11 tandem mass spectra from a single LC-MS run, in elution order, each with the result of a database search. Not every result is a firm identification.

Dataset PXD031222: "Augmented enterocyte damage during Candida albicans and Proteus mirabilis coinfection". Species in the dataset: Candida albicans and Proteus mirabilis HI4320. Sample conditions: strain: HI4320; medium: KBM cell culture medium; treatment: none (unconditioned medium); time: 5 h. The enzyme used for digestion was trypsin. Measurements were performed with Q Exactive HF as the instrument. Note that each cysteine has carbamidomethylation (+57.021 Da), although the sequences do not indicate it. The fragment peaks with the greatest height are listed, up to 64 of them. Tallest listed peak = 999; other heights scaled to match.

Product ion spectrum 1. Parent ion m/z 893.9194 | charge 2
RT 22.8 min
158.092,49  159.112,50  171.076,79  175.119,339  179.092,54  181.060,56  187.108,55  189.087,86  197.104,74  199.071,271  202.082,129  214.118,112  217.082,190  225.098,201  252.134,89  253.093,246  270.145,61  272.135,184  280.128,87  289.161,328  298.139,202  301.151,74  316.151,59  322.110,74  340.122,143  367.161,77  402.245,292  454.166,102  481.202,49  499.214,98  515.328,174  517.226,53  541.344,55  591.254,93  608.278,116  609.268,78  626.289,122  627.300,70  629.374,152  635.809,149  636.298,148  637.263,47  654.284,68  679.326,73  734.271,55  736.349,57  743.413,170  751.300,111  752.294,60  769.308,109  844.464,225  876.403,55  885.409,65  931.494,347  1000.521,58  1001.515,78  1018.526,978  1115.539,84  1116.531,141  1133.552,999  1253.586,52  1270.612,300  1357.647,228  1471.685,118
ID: ESVNSHDSSTNNLINR - secure, 99%
Calculated mass: 1785.8242 Da; Measured neutral mass: 1785.824 Da
Peaks accounted for: 1133.552 y10 | 1018.526 y9 | 931.494 y8 | 175.119 y1 | 289.161 y2 | 1270.612 y11 | 402.245 y3 | 199.071 b2-H2O | 253.093 internal-HD | 1357.647 y12 | 844.464 y7 | 298.139 b3-H2O | 225.098 internal-SH | 217.082 b2 | 272.135 y2-NH3 | 515.328 y4 | 743.413 y6 | 629.374 y5 | 635.809 y11++ | 340.122 internal-SHD | 1116.531 y10-NH3 | 202.082 internal-NS | 626.289 a6 | 1471.685 y13 | 214.118 internal-VN | 751.300 b7-H2O | 769.308 b7 | 454.166 internal-NSHD | 499.214 b5-H2O | 189.087 a2 | 1115.539 y10-H2O | 301.151 internal-SVN | 197.104 internal-SH-CO | 679.326 y12++ | 627.300 y11-NH3++ | 654.284 b6 | 885.409 parent-NH3++ | 316.151 b3 | 1000.521 y9-H2O | 736.349 y13++ | 187.108 internal-SV | 517.226 b5 | 1253.586 y11-NH3 | 159.112 internal-SV-CO | 158.092 y1-NH3 | 637.263 b6-NH3

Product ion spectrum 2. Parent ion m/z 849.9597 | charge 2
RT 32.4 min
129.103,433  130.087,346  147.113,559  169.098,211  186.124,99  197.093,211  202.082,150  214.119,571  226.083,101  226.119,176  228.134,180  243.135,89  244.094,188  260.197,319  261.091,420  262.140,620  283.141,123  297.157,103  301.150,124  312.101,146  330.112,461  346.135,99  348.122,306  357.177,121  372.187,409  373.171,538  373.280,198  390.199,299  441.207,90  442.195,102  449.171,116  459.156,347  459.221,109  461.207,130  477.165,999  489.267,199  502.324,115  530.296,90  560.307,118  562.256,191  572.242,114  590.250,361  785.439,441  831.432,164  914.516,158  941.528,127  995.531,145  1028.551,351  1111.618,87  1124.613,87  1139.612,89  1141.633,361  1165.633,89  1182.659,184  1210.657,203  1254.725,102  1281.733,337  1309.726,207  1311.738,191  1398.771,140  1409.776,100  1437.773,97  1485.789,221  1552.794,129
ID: VNSSGLLSRPQAVQDK - secure, 99%
Calculated mass: 1697.9060 Da; Measured neutral mass: 1697.905 Da
Peaks accounted for: 262.140 y2 | 214.119 b2 | 147.113 y1 | 373.171 y3-NH3 | 129.103 y1-H2O | 372.187 y3-H2O | 1141.633 y10 | 1028.551 y9 | 130.087 y1-NH3 | 1281.733 a13 | 390.199 y3 | 1485.789 y14 | 197.093 b2-NH3 | 1309.726 b13 | 1210.657 b12 | 489.267 y4 | 1311.738 y12 | 244.094 internal-QD | 1182.659 a12 | 228.134 internal-VQ | 226.119 internal-PQ | 914.516 b9 | 202.082 internal-NS | 1398.771 y13 | 1552.794 b15 | 941.528 y8 | 301.150 b3 | 283.141 b3-H2O | 560.307 y5 | 297.157 internal-PQA | 1254.725 y11 | 186.124 a2 | 346.135 internal-NSSG | 1437.773 b14 | 1139.612 b11 | 1111.618 a11 | 1124.613 y10-NH3

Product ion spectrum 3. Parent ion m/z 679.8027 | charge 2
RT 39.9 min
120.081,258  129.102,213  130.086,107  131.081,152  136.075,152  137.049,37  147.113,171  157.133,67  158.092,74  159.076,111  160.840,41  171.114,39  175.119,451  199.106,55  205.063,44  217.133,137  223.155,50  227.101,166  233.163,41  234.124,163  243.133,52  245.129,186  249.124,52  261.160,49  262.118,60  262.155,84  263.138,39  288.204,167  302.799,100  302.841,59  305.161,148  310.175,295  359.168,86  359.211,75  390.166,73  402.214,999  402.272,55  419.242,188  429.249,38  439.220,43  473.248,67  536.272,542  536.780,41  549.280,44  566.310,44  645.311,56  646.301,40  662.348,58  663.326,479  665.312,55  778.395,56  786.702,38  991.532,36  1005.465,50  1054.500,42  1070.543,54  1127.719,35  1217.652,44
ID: SAMSGM[Oxidation]LEPEYK - favoured, 80% / SAM[Oxidation]SGMLEPEYK - outside chance, 15%
Measured neutral mass: 1357.591 Da
Peaks accounted for, assuming the first: 536.272 y4 | 310.175 y2 | 129.102 y1-H2O | 147.113 y1 | 136.075 immonium Y | 131.081 a2 | 159.076 b2 | 130.086 y1-NH3 | 390.166 internal-M[Oxidation]LE | 262.118 a3 | 778.395 y6 | 665.312 y5 | 439.220 y3

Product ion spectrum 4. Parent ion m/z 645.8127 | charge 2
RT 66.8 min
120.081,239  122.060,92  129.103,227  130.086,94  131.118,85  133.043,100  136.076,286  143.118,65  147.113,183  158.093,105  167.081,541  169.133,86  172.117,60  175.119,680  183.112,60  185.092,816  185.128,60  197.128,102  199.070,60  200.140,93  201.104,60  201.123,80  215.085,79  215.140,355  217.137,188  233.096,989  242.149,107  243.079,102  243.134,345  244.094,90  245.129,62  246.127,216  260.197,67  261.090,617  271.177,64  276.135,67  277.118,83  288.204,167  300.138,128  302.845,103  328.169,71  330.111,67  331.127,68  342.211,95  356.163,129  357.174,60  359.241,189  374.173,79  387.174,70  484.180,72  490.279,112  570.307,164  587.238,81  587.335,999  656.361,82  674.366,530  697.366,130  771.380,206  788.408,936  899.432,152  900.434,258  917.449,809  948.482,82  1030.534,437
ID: EMLENSPMALR - secure, 99%
Calculated mass: 1289.6108 Da; Measured neutral mass: 1289.611 Da
Peaks accounted for: 587.335 y5 | 233.096 a2 | 788.408 y7 | 185.092 internal-SP | 917.449 y8 | 175.119 y1 | 261.090 b2 | 167.081 internal-SP-H2O | 674.366 y6 | 1030.534 y9 | 215.140 internal-LE-CO | 243.134 internal-LE | 771.380 y7-NH3 | 359.241 y3 | 217.137 internal-ML-CO | 288.204 y2 | 570.307 y5-NH3 | 899.432 y8-H2O | 356.163 b3-H2O | 300.138 internal-PMA | 490.279 y4 | 158.093 y1-NH3 | 243.079 b2-H2O | 342.211 y3-NH3 | 244.094 internal-EN | 656.361 y6-H2O | 374.173 b3 | 331.127 internal-ENS | 271.177 y2-NH3 | 245.129 internal-ML | 185.128 internal-AL | 357.174 internal-LEN

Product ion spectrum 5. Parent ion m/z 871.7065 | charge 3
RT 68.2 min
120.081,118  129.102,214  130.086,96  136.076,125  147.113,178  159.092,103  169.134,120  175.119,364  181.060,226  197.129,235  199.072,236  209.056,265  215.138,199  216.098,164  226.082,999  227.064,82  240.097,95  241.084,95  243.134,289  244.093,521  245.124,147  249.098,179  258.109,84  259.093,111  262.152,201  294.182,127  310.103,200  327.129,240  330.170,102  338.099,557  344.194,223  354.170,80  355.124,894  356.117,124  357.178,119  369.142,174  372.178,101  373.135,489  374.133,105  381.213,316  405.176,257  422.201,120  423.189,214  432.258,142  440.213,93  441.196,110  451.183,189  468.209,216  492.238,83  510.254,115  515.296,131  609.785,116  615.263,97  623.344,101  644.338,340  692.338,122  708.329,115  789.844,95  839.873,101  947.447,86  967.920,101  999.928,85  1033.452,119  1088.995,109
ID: ENELEEQVM[Oxidation]NDRDTSDEMAVSR - favoured, 70% / ENELEEQVMNDRDTSDEM[Oxidation]AVSR - outside chance, 15%
Measured neutral mass: 2612.098 Da
Peaks accounted for, assuming the first: 226.082 b2-H2O | 355.124 b3-H2O | 244.093 b2 | 373.135 b3 | 175.119 y1 | 344.194 y3-NH3 | 468.209 b4-H2O | 262.152 y2 | 216.098 a2 | 245.124 y2-NH3 | 432.258 y4 | 692.338 y6 | 357.178 internal-NEL | 372.178 internal-ELE | 615.263 b5 | 999.928 y17++ | 227.064 b2-NH3

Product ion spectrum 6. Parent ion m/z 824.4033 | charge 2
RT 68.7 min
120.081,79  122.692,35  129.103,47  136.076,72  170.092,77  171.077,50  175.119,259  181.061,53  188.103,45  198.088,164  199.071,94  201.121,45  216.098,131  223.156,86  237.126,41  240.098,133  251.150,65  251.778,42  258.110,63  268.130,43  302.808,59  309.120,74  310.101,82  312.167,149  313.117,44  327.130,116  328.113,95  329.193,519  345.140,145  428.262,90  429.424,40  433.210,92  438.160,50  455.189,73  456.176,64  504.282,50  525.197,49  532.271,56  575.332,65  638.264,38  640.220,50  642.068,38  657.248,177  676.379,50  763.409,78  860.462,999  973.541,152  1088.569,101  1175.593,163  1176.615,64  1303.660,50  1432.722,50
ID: QSEQSDIPSTFVPGR - secure, 99%
Calculated mass: 1646.7900 Da; Measured neutral mass: 1646.792 Da
Peaks accounted for: 860.462 y8 | 329.193 y3 | 175.119 y1 | 657.248 b6-H2O | 198.088 b2-H2O | 1175.593 y11 | 973.541 y9 | 312.167 y3-NH3 | 345.140 b3 | 240.098 internal-EQ-H2O | 216.098 b2 | 327.130 b3-H2O | 1088.569 y10 | 328.113 b3-NH3 | 199.071 b2-NH3 | 433.210 internal-PSTF | 428.262 y4 | 120.081 immonium F | 763.409 y7 | 455.189 b4-H2O | 575.332 y5 | 456.176 b4-NH3 | 258.110 internal-EQ | 1303.660 y12 | 1432.722 y13 | 676.379 y6 | 188.103 a2

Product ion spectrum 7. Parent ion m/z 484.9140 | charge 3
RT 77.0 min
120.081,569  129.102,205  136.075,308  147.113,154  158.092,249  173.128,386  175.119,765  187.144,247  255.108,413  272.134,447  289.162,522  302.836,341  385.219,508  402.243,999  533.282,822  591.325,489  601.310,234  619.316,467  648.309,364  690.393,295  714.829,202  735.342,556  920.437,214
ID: LDRFSVSDMINR - secure, 99%
Calculated mass: 1451.7191 Da; Measured neutral mass: 1451.720 Da
Peaks accounted for: 402.243 y3 | 533.282 y4 | 175.119 y1 | 120.081 immonium F | 735.342 y6 | 289.162 y2 | 385.219 b3 | 591.325 a5 | 619.316 b5 | 272.134 y2-NH3 | 648.309 y5 | 158.092 y1-NH3 | 601.310 b5-H2O | 920.437 b8

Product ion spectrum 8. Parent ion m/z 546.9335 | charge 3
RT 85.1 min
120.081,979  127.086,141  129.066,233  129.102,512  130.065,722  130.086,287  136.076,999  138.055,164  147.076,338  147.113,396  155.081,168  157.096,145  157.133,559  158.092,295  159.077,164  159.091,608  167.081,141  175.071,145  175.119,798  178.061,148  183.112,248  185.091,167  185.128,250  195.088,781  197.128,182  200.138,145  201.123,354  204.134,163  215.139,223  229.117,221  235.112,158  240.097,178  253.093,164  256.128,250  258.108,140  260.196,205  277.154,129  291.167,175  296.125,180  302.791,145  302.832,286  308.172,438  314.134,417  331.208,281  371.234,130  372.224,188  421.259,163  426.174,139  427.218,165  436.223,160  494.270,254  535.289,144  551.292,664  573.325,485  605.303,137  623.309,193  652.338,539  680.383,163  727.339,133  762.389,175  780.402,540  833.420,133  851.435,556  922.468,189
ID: SSVEQWAAGATGYGVR - secure, 99%
Calculated mass: 1637.7798 Da; Measured neutral mass: 1637.779 Da
Peaks accounted for: 136.076 immonium Y | 175.119 y1 | 551.292 y5 | 159.091 immonium W | 851.435 y9 | 780.402 y8 | 652.338 y6 | 147.076 a2 | 158.092 y1-NH3 | 331.208 y3 | 494.270 y4 | 256.128 b3-H2O | 922.468 y10 | 762.389 y8-H2O | 175.071 b2 | 833.420 y9-H2O

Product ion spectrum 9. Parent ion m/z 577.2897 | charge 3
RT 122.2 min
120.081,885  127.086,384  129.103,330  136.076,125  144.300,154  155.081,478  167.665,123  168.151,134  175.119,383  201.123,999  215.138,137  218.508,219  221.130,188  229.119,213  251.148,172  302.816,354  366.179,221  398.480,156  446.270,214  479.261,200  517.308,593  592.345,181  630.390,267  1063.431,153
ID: DLMGATNPDNALAGTLR - probable, 90%
Calculated mass: 1728.8465 Da; Measured neutral mass: 1728.847 Da
Peaks accounted for: 201.123 a2 | 517.308 y5 | 175.119 y1 | 630.390 y6 | 446.270 y4 | 229.119 b2

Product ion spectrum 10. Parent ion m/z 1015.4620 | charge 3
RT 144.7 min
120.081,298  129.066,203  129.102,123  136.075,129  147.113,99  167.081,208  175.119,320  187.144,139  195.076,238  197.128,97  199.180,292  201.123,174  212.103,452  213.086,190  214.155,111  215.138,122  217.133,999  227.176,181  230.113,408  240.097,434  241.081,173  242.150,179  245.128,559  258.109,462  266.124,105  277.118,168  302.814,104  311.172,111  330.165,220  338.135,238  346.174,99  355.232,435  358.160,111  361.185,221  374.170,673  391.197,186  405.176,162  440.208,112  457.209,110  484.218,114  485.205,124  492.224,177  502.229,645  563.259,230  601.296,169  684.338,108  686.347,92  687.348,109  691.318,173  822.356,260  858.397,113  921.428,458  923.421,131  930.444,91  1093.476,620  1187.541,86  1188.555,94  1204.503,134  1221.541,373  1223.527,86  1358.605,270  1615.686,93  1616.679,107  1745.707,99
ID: QEPFEQVTIDIEEQHQGDVMQAMGER - secure, 99%
Calculated mass: 3043.3651 Da; Measured neutral mass: 3043.364 Da
Peaks accounted for: 217.133 internal-PF-CO | 374.170 internal-EPF | 502.229 b4 | 1093.476 y10 | 245.128 internal-PF | 258.109 b2 | 921.428 y8 | 240.097 b2-H2O | 230.113 a2 | 1221.541 y11 | 175.119 y1 | 120.081 immonium F | 1358.605 y12 | 822.356 y7 | 338.135 b3-NH3 | 563.259 y5 | 361.185 y3 | 330.165 internal-TID | 492.224 y4 | 201.123 internal-VT | 241.081 b2-NH3 | 691.318 y6 | 601.296 internal-PFEQV | 277.118 internal-FE | 405.176 internal-FEQ | 187.144 internal-TI-CO | 1204.503 y11-NH3 | 485.205 b4-NH3 | 215.138 internal-TI | 484.218 b4-H2O | 858.397 b7 | 358.160 internal-DIE | 1616.679 y14 13C | 266.124 internal-QH | 197.128 internal-TI-H2O | 1615.686 y14

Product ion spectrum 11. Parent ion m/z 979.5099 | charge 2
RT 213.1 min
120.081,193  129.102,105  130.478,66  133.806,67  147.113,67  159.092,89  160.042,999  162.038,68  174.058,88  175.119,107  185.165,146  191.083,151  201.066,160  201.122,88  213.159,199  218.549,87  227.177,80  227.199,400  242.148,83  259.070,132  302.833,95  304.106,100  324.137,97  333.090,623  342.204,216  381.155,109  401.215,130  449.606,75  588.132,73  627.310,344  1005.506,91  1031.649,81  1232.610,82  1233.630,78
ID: IVELAEALDTYIPEPER - probable, 90%
Calculated mass: 1957.0044 Da; Measured neutral mass: 1957.005 Da
Peaks accounted for: 627.310 y5 | 342.204 b3 | 213.159 b2 | 185.165 a2 | 401.215 y3 | 175.119 y1 | 1232.610 y10